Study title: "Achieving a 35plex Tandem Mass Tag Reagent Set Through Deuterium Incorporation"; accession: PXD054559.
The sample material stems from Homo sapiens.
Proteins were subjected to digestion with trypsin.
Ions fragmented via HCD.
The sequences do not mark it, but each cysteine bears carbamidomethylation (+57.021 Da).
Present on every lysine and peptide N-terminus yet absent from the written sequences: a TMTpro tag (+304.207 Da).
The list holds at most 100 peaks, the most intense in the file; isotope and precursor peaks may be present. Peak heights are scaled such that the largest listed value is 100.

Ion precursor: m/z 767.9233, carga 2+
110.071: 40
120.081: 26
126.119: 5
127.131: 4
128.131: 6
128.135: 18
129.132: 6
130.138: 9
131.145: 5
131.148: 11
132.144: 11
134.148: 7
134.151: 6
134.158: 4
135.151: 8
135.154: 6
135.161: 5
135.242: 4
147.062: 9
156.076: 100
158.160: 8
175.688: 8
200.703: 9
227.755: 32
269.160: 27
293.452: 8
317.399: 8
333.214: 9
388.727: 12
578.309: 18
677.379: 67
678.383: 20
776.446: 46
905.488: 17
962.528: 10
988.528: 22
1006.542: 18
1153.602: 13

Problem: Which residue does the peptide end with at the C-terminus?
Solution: Histidine, H.

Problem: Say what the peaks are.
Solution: 110.071 -> immonium H, 120.081 -> immonium F, 126.119 -> reporter, 127.131 -> reporter, 128.131 -> reporter, 128.135 -> reporter, 129.132 -> reporter, 130.138 -> reporter, 131.145 -> reporter, 131.148 -> reporter, 132.144 -> reporter, 134.148 -> reporter, 134.151 -> reporter, 134.158 -> reporter, 135.151 -> reporter, 135.154 -> reporter, 135.161 -> reporter, 156.076 -> y(1), 269.160 -> y(2), 578.309 -> b(3), 677.379 -> b(4), 678.383 -> b(4)+i, 776.446 -> b(5), 905.488 -> b(6), 988.528 -> b(7)-H2O, 1006.542 -> b(7), 1153.602 -> b(8)

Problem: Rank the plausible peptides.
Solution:
1) TGDVVETFILH (almost certain, 99%)

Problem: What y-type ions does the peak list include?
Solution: y1 and y2.

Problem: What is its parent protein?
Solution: Triple functional domain protein (TRIO, O75962), residues 2242 to 2252.